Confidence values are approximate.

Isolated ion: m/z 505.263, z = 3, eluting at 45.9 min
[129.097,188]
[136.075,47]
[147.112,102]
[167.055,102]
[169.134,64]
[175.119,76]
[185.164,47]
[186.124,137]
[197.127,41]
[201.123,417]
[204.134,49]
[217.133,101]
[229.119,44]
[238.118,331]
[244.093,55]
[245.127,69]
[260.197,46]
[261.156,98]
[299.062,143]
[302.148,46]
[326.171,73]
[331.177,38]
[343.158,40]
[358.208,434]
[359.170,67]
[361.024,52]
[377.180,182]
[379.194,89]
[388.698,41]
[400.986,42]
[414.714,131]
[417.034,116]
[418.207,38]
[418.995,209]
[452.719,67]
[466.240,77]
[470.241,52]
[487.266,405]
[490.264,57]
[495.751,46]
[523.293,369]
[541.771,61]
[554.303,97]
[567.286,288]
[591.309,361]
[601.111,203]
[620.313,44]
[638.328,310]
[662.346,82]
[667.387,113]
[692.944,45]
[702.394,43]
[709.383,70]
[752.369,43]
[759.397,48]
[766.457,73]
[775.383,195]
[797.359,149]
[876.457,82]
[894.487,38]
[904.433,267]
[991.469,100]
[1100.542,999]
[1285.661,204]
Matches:
* DIGKPVEHATAYGR, probability 0.99
Theoretical neutral mass: 1512.7685 Da
Matched intensity: 38%
Backbone bonds with an ion: 8 of 13
Labelled peaks: 175.119 (y1+ +R), 466.240 (y4+ +AYG), 567.286 (y5+ +T), 638.328 (y6+ +A), 775.383 (y7+ +H), 904.433 (y8+ +E), 452.719 (y8++), 1100.542 (y10+ +PV), 1285.661 (y12+ +GK), 229.119 (b2+ +DI), 876.457 (b8+), 620.313 (y6-H2O+), 379.194 (y7-H2O++), 541.771 (y10-H2O++), 201.123 (a2+), 326.171 (internal PVE), 136.075 (imm(Y))

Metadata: Peptides were produced with trypsin as the protease. The measurements were made on Orbitrap Fusion Lumos.